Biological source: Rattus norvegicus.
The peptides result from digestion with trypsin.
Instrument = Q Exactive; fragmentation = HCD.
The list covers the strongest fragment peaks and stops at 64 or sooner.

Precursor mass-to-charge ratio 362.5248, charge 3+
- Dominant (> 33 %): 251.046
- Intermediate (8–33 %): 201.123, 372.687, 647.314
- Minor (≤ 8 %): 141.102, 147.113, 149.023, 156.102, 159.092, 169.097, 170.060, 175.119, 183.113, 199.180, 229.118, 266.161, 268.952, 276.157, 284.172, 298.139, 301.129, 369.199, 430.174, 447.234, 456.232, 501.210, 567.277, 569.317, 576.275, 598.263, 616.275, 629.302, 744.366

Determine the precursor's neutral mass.
1084.553 Da, found by subtracting 1.00728 from the m/z and multiplying the difference by 3.

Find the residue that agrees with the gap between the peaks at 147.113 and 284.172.
The residue mass of histidine (H) is 137.059, which matches the gap of 137.059.

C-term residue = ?
K (lysine).

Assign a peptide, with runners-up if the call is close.
DLLPAEYHK
Conf.: high, 99%
Close rivals: -

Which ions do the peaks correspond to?
147.113: y1
201.123: a2
229.118: b2
266.161: y2-H2O
284.172: y2
298.139: int. PAE
372.687: y6^2
430.174: int. EYH
447.234: y3
501.210: int. AEYH
576.275: y4
598.263: int. PAEYH
629.302: y5-H2O
647.314: y5
744.366: y6

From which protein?
Ribosomal RNA processing 12 (Rrp12, M0R3M8), residues 1025 to 1033.

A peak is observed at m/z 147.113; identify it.
For m/z 147.113, the assignment is y1: the last residue (K), charge 1+.

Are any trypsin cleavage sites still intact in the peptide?
None present.